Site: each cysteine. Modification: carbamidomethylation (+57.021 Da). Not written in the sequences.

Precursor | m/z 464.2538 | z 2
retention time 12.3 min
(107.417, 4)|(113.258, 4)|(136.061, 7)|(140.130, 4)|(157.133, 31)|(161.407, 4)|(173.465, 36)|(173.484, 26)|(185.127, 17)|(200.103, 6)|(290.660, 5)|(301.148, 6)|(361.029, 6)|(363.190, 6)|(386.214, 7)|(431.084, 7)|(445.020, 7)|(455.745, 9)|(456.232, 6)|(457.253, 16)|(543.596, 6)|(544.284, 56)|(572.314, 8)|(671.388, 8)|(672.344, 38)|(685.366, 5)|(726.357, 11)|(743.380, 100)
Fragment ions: y4 (386.214) | y5 +A (457.253) | y6 +S (544.284) | y7 +Q (672.344) | y8 +A (743.380) | b2 +AI (185.127) | y8-NH3 (726.357) | y8-H2O^2 (363.190) | a2 (157.133) | parent-NH3^2 (455.745) | internal-AQ (200.103)
Top candidate: AIAQSAGGPR
Confidence in the match: 99%
Other candidates: none
Formula: C38H66N14O13
Monoisotopic mass: 926.4934 Da
Mass error: -0.4 ppm
Backbone bonds with an ion: 5 of 9
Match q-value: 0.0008
Protein's organism: Schizosaccharomyces japonicus
Observed mass: 926.493 Da
Residues whose order the peaks leave open: A1-I2, G7-R10

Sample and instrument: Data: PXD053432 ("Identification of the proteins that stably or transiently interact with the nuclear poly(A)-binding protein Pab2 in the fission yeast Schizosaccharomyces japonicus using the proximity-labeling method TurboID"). Taxon: Schizosaccharomyces japonicus. Cells lysed in RIPA buffer; biotinylated proteins captured on streptavidin beads, trypsin-digested, desalted on SOLAµ plates; label-free nanoLC-MS/MS (Easy-nLC 1200, 60-min C18 gradient) on Orbitrap Fusion; MaxQuant search. Sample conditions: material: vegetative cells; genotype: parental strain (untagged); treatment: no bait (parental control); extract: streptavidin enrichment of biotinylated proteins. Protease used: trypsin. Mass spectrometer: Orbitrap Fusion. Fragmentation method: HCD.